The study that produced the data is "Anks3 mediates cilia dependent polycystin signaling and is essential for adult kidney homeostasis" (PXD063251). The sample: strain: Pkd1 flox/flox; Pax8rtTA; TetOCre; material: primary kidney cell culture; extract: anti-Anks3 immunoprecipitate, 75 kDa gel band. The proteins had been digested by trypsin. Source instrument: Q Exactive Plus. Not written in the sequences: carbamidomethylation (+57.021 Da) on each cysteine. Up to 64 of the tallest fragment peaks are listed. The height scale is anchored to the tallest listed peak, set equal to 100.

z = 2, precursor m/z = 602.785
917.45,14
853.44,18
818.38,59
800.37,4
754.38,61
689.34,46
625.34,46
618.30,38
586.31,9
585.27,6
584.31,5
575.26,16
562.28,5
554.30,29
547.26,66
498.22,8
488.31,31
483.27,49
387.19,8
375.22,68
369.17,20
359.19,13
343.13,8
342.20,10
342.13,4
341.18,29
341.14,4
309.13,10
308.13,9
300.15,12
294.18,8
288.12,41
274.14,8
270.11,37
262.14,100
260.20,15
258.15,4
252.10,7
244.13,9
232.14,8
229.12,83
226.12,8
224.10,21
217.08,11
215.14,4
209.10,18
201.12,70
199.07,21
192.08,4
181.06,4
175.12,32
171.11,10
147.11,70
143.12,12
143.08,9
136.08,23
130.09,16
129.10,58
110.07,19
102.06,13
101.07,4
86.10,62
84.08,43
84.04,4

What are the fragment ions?
E-H2O immonium at 84.04; a1 at 102.06; y1 at 175.12; b2-H2O at 199.07; b2 at 217.08; y2 at 232.14; SAV internal at 258.15; b3-H2O at 270.11; b3 at 288.12; AVE internal at 300.15; a4 at 359.19; b4-H2O at 369.17; b4 at 387.19; y5-CH4SO at 483.27; b5-H2O at 498.22; y5 at 547.26; y6-CH4SO at 554.30; y6 at 618.30; y7-CH4SO at 625.34; y7 at 689.34; y8-CH4SO at 754.38; y8-H2O at 800.37; y8 at 818.38; y9-CH4SO at 853.44; y9 at 917.45

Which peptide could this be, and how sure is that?
* ESAVEAAPAM[Oxidation]GR 99%

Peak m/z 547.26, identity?
That's y5 at m/z 547.26, in other words the last 5 residues (PAMGR), charge 1+.

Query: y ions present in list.
y1, y2, y5, y6, y7, y8 and y9.

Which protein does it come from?
Semaphorin-3B (Sema3b, Q62177), residues 247 to 258.

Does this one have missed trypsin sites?
There are none.